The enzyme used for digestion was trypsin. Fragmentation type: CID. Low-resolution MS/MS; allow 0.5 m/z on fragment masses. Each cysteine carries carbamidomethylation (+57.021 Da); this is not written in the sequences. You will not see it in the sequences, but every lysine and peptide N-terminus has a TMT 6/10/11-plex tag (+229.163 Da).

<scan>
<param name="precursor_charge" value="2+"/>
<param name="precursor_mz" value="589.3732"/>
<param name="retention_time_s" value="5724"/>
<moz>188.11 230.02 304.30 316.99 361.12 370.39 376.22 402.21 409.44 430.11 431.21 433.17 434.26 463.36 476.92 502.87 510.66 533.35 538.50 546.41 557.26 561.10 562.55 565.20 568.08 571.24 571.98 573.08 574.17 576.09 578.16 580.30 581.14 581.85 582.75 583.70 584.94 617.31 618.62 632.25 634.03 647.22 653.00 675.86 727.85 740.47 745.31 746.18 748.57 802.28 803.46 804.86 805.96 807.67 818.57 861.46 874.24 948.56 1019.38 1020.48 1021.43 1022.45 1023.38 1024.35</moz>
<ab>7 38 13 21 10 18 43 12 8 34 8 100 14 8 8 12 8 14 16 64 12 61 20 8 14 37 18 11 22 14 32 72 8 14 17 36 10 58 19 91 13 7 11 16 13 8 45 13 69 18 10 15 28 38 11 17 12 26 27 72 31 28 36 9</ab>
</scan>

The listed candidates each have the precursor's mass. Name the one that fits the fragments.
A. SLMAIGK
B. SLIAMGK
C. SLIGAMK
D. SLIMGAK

A: SLMAIGK.

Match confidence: 99%
Fragment assignments: 433.17 [y2], 632.25 [b4], 580.30 [precursor-H2O++], 748.57 [y5], 546.41 [y3], 561.10 [b3], 617.31 [y4], 745.31 [b5], 376.22 [y1], 430.11 [b2], 316.99 [b1], 802.28 [b6], 861.46 [y6], 533.35 [a3], 434.26 [y2 isotope], 746.18 [b5 isotope], 402.21 [a2], 803.46 [b6 isotope]